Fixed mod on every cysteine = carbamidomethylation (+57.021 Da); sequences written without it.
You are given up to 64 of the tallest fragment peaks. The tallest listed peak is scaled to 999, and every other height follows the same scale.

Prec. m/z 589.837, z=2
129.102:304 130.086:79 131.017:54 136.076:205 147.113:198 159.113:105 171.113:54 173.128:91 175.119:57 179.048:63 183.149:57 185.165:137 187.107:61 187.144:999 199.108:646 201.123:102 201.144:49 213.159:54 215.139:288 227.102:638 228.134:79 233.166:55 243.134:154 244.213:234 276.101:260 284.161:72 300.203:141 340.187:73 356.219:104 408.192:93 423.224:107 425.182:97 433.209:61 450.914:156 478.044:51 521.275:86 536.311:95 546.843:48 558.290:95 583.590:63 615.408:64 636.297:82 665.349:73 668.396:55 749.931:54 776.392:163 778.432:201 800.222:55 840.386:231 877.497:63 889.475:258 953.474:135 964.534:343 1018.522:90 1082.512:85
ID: TLSVIELFEK
Confidence: 0.99
PTMs: none; Monoisotopic mass: 1177.6594 Da; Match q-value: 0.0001; Observed mass: 1177.659 Da
Peak assignments:
y1-H2O	129.102
y1-NH3	130.086
y1	147.113
a2	187.144
b2	215.139
b3-H2O	284.161
internal-IEL	356.219
y3	423.224
y4	536.311
y5	665.349
y6	778.432
y7	877.497
y8	964.534

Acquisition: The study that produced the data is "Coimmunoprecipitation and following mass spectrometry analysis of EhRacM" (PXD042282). The sample originates from Entamoeba histolytica HM-1:IMSS. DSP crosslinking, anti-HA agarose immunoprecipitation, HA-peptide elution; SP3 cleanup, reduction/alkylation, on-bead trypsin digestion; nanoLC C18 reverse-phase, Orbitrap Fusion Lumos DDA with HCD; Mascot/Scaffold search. Sample details: strain: HM-1:IMSS; material: trophozoites; genotype: empty vector (pEhEx-HA mock); treatment: DSP crosslinking; medium: BIS medium; extract: anti-HA co-immunoprecipitation eluate. The proteins were cleaved with trypsin. Tandem mass spectra were obtained on Orbitrap Fusion Lumos.